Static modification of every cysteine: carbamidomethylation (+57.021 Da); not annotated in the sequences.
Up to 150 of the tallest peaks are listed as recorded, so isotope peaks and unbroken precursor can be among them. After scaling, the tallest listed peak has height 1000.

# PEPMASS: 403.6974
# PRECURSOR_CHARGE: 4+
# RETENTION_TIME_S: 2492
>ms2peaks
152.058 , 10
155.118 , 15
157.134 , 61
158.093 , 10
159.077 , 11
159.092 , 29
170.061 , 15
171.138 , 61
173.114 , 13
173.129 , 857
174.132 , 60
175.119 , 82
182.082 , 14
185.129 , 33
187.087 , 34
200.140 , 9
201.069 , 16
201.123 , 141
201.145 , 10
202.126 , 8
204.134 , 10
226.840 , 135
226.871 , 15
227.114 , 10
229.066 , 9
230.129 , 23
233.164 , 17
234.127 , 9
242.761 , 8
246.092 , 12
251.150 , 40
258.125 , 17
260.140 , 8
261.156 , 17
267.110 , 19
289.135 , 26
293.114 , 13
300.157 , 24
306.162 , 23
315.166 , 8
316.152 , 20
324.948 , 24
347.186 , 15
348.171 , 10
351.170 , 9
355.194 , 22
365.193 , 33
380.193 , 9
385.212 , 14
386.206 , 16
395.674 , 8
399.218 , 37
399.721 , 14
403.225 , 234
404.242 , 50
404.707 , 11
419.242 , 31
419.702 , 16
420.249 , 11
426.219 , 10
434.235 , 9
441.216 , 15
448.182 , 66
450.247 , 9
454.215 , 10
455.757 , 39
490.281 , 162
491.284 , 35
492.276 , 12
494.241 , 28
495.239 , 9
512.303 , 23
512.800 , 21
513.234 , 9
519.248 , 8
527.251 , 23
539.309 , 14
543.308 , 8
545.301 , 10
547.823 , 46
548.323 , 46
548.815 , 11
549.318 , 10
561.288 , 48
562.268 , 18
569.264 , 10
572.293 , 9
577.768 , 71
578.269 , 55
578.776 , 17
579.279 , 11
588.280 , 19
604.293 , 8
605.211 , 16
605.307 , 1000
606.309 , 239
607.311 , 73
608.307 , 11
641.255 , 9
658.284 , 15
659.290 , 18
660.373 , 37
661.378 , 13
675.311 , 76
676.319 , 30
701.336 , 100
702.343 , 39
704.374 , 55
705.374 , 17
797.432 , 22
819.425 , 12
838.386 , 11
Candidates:
1) AWSITTNHPYHRE: 0.90
Formula: C72H102N22O21 | Calculated mass: 1610.7590 Da | Share of listed intensity explained: 8% | Source protein: Ribosomal RNA large subunit methyltransferase H (rlmH, P0A8J0) | Location: 143-155 | Organism: Escherichia coli | Observed mass: 1610.760 Da
Ions assigned:
159.092 → Imm-W
230.129 → a2
258.125 → b2
351.170 → y5^2
419.702 → y6^2
441.216 → y3
527.251 → y8^2
569.264 → y9-NH3^2
577.768 → y9^2
578.269 → y9^2 M+1
604.293 → y4
701.336 → y5
702.343 → y5 M+1
838.386 → y6
Probably mixed in: TVDALMR, charge 2, m/z 403.22; its peaks: y1 175.119, b2 201.123, y2 306.162, b3 316.152, y3 419.242, y4 490.281, y5 605.307, y6 704.374

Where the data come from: The biological source of the sample is Escherichia coli. Sample details: material: cells. Enzyme used for proteolysis: trypsin. Fragmentation method: HCD.